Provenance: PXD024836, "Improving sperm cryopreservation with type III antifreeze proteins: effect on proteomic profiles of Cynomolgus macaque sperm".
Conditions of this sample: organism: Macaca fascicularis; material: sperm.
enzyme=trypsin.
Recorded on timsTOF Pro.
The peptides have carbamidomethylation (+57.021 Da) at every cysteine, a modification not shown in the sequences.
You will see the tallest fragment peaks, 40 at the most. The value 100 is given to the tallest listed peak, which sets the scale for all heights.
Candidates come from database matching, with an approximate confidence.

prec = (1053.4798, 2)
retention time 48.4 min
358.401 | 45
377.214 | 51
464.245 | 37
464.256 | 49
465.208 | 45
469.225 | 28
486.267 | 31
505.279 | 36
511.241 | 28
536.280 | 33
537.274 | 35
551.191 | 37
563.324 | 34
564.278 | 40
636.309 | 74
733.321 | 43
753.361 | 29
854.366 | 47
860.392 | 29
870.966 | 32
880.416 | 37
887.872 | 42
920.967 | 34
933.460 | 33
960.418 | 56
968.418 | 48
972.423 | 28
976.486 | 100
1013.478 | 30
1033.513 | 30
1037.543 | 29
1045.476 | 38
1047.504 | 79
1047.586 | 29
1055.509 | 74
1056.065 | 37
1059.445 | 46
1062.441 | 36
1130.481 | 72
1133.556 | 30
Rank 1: GLMVYANQVASDM(ox)M(ox)VSVMK (very likely, 85%)
Formula: C88H148N22O29S4
Calculated mass: 2104.9665 Da
Precursor error: -10.2 ppm
Matched intensity: 34%
Bond coverage: 8 of 18
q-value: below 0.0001
Observed mass: 2104.945 Da
Stretches of unproven order: G1-L2, M3-Y5, A6-V9, D12-M14, V17-K19
Matched peaks: 377.214 y3; 464.256 y4; 563.324 y5; 564.278 b5; 860.392 b8-NH3; 968.418 y17++; 972.423 y8; 976.486 b9; 1047.504 b10; 1059.445 y9; 1130.481 y10